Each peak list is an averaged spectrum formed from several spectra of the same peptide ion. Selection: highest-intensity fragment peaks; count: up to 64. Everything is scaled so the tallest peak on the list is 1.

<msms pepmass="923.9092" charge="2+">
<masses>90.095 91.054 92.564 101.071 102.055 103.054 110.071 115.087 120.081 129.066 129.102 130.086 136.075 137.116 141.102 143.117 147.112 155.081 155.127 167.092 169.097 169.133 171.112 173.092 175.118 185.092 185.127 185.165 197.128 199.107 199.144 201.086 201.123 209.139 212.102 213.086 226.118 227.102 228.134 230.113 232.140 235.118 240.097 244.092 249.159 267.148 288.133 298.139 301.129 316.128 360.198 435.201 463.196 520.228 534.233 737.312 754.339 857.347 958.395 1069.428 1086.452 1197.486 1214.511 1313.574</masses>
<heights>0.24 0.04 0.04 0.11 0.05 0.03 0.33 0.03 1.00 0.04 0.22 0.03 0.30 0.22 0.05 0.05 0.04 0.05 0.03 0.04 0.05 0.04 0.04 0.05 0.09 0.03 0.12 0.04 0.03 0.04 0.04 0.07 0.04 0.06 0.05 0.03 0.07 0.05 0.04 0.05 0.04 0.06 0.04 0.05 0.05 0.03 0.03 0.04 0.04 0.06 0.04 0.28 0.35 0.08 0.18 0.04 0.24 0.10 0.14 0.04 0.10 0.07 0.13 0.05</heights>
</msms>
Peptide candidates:
1. Q[Gln->pyro-Glu]GFFAVQQTCPHC[Carbamidomethyl]QGR (99%)
PTMs: cyclisation to pyroglutamate on Q1 and carbamidomethylation on C13 | Formula: C79H115N25O23S2 | Calculated mass: 1845.8039 Da | Protein: Chaperone protein DnaJ (dnaJ, P08622) | Location: 174-189
Ions assigned: {"immonium Q": 101.071, "immonium H": 110.071, "immonium F": 120.081, "int. AV-CO": 143.117, "int. AV": 171.112, "y(1)": 175.118, "int. QT-H2O": 212.102, "int. VQ": 228.134, "int. QT": 230.113, "y(2)": 232.140, "int. PH": 235.118, "a(3)": 288.133, "b(3)": 316.128, "y(3)": 360.198, "a(4)": 435.201, "b(4)": 463.196, "y(4)": 520.228, "b(5)": 534.233, "y(6)-NH3": 737.312, "y(6)": 754.339, "y(7)": 857.347, "y(8)": 958.395, "y(9)-NH3": 1069.428, "y(9)": 1086.452, "y(10)-NH3": 1197.486, "y(10)": 1214.511, "y(11)": 1313.574}

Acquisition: Sample: Escherichia coli. Fragmentation was done with HCD.